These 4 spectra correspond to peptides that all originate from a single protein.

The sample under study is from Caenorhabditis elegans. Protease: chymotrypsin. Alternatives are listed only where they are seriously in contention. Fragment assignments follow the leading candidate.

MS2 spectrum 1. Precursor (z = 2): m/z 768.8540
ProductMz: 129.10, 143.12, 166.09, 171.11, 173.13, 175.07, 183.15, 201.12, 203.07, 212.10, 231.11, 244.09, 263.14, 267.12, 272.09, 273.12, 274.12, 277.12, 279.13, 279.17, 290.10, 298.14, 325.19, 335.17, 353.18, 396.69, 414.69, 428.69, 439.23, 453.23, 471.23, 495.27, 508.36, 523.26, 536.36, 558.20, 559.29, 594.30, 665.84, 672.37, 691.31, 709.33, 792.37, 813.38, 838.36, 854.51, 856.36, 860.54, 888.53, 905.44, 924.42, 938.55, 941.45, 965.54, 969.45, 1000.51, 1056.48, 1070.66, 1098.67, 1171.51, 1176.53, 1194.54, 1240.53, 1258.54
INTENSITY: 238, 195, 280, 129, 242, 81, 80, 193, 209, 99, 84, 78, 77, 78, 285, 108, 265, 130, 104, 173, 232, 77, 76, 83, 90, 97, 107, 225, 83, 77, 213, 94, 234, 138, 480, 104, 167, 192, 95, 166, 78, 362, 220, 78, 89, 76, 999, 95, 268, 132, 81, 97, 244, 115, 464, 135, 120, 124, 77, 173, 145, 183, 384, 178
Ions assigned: 143.12 is a2, 166.09 is y1, 171.11 is b2, 272.09 is internal-SDS-H2O, 279.17 is y2, 290.10 is internal-SDS, 428.69 is b8++, 495.27 is a5, 523.26 is b5, 594.30 is b6, 691.31 is b7-H2O, 709.33 is b7, 792.37 is b8-CH4SO, 838.36 is b8-H2O, 856.36 is b8, 905.44 is b9-CH4SO, 941.45 is a9, 969.45 is b9, 1056.48 is b10, 1171.51 is b11, 1194.54 is b12-CH4SO, 1240.53 is b12-H2O, 1258.54 is b12
Candidates, best first: {"GLQSHADM(ox)ISDSLF": 0.99}

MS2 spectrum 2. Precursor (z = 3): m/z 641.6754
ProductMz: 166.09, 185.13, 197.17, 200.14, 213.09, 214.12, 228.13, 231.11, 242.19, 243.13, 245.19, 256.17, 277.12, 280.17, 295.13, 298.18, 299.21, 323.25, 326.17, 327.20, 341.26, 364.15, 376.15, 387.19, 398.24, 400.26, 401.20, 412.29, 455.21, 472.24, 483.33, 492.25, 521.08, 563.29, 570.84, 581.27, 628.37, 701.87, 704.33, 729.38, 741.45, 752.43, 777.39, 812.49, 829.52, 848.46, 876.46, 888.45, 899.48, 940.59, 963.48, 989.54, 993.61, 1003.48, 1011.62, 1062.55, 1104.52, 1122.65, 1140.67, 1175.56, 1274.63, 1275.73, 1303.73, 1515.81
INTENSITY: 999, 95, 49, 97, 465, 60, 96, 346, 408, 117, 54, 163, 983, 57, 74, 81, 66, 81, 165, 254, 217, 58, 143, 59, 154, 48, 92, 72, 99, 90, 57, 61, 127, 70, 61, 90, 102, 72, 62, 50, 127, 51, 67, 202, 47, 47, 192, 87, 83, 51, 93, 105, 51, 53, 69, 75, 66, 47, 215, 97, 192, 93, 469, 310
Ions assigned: 166.09 is y1, 185.13 is internal-IA, 200.14 is internal-AK, 213.09 is internal-PD, 242.19 is b2, 243.13 is internal-IE, 277.12 is y2-H2O, 295.13 is y2, 299.21 is internal-KVA, 323.25 is b3-H2O, 326.17 is internal-PDI, 341.26 is b3, 364.15 is internal-AEY, 376.15 is internal-YPD, 387.19 is internal-VATD, 400.26 is internal-KVAT, 401.20 is internal-ATDI, 412.29 is b4, 455.21 is internal-PDIE, 492.25 is internal-KAEY, 570.84 is b11++, 628.37 is b6, 741.45 is b7, 812.49 is b8, 940.59 is b9, 993.61 is b10-H2O, 1011.62 is b10, 1122.65 is b11-H2O, 1140.67 is b11, 1275.73 is a12, 1303.73 is b12, 1515.81 is b14
Candidates, best first: {"LKVATDIAKAEYPDIEF": 0.99}

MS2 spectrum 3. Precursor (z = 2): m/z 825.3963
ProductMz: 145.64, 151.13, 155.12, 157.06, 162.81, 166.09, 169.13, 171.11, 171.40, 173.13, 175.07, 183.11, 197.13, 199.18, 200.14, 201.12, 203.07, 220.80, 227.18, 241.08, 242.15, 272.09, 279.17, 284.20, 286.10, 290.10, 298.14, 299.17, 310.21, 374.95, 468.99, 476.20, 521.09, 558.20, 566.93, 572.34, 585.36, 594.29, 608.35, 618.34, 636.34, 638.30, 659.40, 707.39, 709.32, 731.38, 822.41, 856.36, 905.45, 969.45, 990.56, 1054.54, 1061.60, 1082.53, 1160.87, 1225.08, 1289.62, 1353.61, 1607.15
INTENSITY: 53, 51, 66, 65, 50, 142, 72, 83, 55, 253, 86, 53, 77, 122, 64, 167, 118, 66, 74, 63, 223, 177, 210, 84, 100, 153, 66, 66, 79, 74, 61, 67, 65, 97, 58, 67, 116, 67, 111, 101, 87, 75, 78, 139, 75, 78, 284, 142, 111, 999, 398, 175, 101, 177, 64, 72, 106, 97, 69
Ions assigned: 166.09 is y1, 171.11 is b2, 272.09 is internal-SDS-H2O, 279.17 is y2, 284.20 is b3, 290.10 is internal-SDS, 299.17 is internal-GLQ, 608.35 is a6, 618.34 is b6-H2O, 636.34 is b6, 707.39 is b7, 822.41 is b8, 905.45 is b9-CH4SO, 969.45 is b9, 1054.54 is a10, 1082.53 is b10, 1353.61 is b13-H2O
Candidates, best first: {"LGLQSHADM(ox)ISDSLF": 0.99}

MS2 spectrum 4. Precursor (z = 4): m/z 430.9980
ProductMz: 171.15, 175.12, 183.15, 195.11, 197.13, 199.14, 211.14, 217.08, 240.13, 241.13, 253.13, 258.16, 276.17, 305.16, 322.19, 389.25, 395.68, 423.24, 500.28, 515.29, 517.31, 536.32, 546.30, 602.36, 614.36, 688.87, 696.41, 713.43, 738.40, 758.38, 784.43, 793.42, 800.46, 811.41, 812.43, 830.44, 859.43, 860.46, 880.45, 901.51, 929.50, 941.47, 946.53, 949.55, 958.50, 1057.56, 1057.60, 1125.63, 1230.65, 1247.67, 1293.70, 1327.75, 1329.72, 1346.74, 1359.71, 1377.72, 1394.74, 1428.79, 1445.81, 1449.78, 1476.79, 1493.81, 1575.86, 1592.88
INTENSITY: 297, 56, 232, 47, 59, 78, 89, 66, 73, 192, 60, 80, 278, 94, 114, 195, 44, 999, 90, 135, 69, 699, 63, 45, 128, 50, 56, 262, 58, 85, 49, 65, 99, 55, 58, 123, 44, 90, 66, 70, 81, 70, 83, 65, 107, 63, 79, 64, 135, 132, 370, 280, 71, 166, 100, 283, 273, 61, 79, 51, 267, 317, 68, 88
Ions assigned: 171.15 is internal-VV-CO, 199.14 is internal-VV, 211.14 is b2-NH3, 217.08 is internal-SE, 258.16 is internal-TR, 305.16 is y2-NH3, 322.19 is y2, 423.24 is y3, 515.29 is internal-TREK, 536.32 is y4, 688.87 is y11-H2O++, 696.41 is b6-NH3, 713.43 is b6, 738.40 is y12-H2O++, 793.42 is y6, 880.45 is y7, 1057.60 is b9, 1293.70 is y10, 1377.72 is y11-NH3, 1394.74 is y11, 1476.79 is y12-NH3, 1493.81 is y12, 1575.86 is y13-NH3, 1592.88 is y13
Candidates, best first: {"KVVTREKSEQITRF": 0.99}

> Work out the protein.
Isocitrate dehydrogenase [NAD] subunit, mitochondrial (idhg-1, Q20049).

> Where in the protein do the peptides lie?
KVVTREKSEQITRF (191-204), LKVATDIAKAEYPDIEF (234-250), LGLQSHADMISDSLF (341-355), GLQSHADMISDSLF (342-355).

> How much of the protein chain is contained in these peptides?
Residue count: 46 covered of 396 total (12%).